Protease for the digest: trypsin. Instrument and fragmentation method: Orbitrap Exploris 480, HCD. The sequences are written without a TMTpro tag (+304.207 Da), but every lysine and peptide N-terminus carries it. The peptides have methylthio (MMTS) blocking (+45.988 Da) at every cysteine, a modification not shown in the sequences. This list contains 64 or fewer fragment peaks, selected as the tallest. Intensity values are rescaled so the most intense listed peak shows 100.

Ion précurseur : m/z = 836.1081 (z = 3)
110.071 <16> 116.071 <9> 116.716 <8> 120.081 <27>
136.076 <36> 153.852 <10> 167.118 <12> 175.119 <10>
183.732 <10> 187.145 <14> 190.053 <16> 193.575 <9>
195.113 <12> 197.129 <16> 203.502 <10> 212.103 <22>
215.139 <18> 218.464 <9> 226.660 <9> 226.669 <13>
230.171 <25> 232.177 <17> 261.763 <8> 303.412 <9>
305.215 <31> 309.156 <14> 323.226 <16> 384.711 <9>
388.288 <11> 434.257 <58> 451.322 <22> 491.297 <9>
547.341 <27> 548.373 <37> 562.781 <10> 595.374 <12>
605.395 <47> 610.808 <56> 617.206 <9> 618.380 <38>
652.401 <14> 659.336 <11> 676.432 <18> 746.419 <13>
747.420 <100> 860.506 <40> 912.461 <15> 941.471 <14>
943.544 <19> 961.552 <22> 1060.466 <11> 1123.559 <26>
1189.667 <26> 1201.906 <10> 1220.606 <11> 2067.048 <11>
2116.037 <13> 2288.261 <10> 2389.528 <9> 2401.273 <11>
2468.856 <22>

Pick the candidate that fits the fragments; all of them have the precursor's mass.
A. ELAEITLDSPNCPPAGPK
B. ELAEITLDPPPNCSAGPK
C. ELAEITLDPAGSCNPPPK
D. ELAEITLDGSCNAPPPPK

Answer: B
b and y ions matched in the spectrum: 12 for A, 16 for B, 12 for C and 10 for D.

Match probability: 99%
Matched peaks: 747.420 b4, 434.257 b1, 610.808 y9^2, 605.395 y3, 860.506 b5, 618.380 b3, 548.373 y2, 305.215 intact tag, 547.341 b2, 1123.559 y8, 1189.667 b8, 451.322 y1, 961.552 b6, 212.103 internal-PN, 943.544 b6-H2O, 215.139 internal-IT, 676.432 y4, 197.129 internal-IT-H2O, 912.461 y6, 309.156 internal-PPN, 187.145 internal-IT-CO, 167.118 internal-PP-CO, 195.113 internal-PP, 1220.606 y9, 659.336 y10^2